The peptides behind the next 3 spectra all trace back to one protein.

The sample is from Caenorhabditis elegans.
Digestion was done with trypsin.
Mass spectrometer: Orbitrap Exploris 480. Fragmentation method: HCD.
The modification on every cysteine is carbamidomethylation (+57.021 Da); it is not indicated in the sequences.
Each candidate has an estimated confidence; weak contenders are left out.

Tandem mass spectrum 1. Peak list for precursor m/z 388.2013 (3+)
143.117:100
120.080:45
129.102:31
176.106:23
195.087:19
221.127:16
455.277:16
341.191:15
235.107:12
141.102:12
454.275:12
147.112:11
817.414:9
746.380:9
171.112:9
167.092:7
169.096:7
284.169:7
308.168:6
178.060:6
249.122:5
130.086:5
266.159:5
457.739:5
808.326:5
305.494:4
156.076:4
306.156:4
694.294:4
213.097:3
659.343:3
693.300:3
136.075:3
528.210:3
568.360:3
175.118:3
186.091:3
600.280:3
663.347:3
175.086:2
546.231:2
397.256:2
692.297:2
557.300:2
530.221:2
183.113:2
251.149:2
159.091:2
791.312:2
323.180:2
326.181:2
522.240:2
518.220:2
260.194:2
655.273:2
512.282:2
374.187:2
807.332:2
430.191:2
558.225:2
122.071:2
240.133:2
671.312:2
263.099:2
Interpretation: FTPASFDHLK
ID confidence: 99%
Also possible: none found
Peaks accounted for:
imm. F	120.080
y1-H2O	129.102
a2	221.127
y1	147.112
y7	817.414
y6	746.380
b2	249.122
y1-NH3	130.086
y8^2	457.739
y8^3	305.494
y5	659.343
y3	397.256
int(PASFD)	518.220
y2	260.194
y4	512.282

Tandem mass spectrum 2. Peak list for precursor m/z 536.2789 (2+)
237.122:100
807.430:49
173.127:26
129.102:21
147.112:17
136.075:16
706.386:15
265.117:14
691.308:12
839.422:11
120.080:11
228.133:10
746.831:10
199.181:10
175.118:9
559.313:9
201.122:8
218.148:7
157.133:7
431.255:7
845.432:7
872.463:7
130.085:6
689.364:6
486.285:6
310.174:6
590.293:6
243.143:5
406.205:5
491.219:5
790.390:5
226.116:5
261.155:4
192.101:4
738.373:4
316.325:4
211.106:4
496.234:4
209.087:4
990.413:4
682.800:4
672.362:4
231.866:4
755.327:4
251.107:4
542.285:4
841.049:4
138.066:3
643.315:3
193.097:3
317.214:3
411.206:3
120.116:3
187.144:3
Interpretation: TYTFQNVAK
ID confidence: 99%
Also possible: none found
Peaks accounted for:
a2	237.122
y7	807.430
y1-H2O	129.102
y1	147.112
imm. Y	136.075
y6	706.386
b2	265.117
imm. F	120.080
y5	559.313
y2-NH3	201.122
y2	218.148
y4	431.255
y1-NH3	130.085
y6-NH3	689.364
int(TFQN)	491.219
y7-NH3	790.390
b6	755.327
y5-NH3	542.285
y3	317.214

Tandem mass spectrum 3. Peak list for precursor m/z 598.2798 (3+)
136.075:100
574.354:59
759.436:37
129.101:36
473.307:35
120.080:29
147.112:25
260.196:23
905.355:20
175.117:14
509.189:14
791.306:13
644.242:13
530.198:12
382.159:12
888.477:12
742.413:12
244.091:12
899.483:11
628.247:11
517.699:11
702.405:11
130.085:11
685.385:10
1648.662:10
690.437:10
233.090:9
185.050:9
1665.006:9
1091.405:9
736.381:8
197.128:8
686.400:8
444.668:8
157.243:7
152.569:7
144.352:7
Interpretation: YNDHNFNEGQTGGVLK
ID confidence: 99%
Also possible: none found
Peaks accounted for:
imm. Y	136.075
y6	574.354
y8	759.436
y1-H2O	129.101
y5	473.307
imm. F	120.080
y1	147.112
y2	260.196
b7	905.355
b8-NH3^2	509.189
b6	791.306
b5	644.242
b4	530.198
y9	888.477
y8-NH3	742.413
int(NE)	244.091
b8^2	517.699
y7	702.405
y1-NH3	130.085
y7-NH3	685.385
b9	1091.405
b7-NH3^2	444.668

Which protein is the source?
ATP-dependent DNA helicase II subunit 2 (cku-80, Q21829).

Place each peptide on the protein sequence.
FTPASFDHLK (87-96), TYTFQNVAK (196-204), YNDHNFNEGQTGGVLK (322-337).

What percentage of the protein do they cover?
35 of 713 residues, which is 5%.